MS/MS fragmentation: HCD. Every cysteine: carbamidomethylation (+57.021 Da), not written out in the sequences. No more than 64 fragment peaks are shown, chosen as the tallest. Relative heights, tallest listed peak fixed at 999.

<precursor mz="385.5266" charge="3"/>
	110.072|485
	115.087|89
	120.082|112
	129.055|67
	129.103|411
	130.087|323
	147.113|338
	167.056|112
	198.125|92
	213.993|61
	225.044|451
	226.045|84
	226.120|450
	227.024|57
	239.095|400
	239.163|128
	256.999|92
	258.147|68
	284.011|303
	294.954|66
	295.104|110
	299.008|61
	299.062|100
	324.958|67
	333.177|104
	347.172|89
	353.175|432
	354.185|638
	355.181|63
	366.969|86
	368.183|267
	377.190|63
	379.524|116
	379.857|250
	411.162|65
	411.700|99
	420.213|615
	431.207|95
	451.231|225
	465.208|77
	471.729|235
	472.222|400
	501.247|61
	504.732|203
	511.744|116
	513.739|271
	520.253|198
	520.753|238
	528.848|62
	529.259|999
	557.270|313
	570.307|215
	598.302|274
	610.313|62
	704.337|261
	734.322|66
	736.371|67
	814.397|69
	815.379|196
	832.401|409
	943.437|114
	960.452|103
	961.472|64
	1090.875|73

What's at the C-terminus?
Lysine, K.

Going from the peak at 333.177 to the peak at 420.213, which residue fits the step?
They sit 87.036 apart, and that matches serine (S) (residue mass 87.032).

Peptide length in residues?
The peptide is 10 residues long.

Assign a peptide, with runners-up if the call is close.
PPQQFHSGEK
Est. probability: 99%

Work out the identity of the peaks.
110.072 = Imm-H, 120.082 = Imm-F, 129.103 = y1-H2O, 130.087 = y1-NH3, 147.113 = y1, 198.125 = PQ-CO internal, 226.120 = PQ internal, 258.147 = y2-H2O, 333.177 = y3, 353.175 = y9^3, 368.183 = b6^2, 379.524 = precursor-H2O^3, 411.162 = HSGE internal, 411.700 = b7^2, 420.213 = y4, 431.207 = b8-H2O^2, 451.231 = b4, 471.729 = y8-H2O^2, 472.222 = y8-NH3^2, 501.247 = PQQF internal, 504.732 = b9^2, 520.253 = y9-H2O^2, 520.753 = y9-H2O^2+i, 529.259 = y9^2, 557.270 = y5, 570.307 = a5, 598.302 = b5, 704.337 = y6, 815.379 = y7-NH3, 832.401 = y7, 943.437 = y8-NH3, 960.452 = y8